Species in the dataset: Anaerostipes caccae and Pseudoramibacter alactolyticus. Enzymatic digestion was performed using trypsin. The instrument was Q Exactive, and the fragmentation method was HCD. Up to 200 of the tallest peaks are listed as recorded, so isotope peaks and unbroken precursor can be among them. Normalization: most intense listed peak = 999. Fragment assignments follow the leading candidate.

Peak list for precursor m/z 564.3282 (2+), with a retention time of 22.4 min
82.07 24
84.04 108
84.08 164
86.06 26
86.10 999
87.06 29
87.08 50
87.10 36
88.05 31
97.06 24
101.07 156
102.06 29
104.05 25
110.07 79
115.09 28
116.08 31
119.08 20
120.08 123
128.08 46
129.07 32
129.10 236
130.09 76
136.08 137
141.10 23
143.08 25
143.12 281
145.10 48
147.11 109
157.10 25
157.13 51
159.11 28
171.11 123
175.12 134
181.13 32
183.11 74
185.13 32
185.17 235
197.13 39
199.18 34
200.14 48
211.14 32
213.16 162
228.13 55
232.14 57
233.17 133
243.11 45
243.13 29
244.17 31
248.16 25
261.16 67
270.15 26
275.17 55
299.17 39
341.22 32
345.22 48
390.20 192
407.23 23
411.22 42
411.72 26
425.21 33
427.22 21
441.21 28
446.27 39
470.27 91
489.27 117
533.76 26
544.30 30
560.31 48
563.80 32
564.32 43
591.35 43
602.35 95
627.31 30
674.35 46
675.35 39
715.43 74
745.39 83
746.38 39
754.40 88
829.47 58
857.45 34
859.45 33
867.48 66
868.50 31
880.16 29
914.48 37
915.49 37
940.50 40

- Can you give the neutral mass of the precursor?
  1126.642 Da, calculated as (m/z − 1.00728) × 2.

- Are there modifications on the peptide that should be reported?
  Yes. On the peptide: deamidation on N8.

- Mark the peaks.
  147.11 y1, 275.17 y3, 390.20 y4, 489.27 y5, 602.35 y6, 715.43 y7, 829.47 y8, 171.11 b2, 299.17 b3, 129.10 y1-H2O, 130.09 y1-NH3, 200.14 y2-H2O, 940.50 y9-NH3, 143.12 a2, 564.32 precursor²⁺, 84.04 imm Q-NH3, 84.08 imm K-NH3, 86.10 imm L/I, 87.06 imm N, 101.07 imm Q, 87.10 imm L/I M+1

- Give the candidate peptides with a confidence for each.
  AVQNLIVN[Deamidated]GAK 99%

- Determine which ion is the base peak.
  The ion imm L/I accounts for m/z 86.10: the immonium ion of leucine or isoleucine.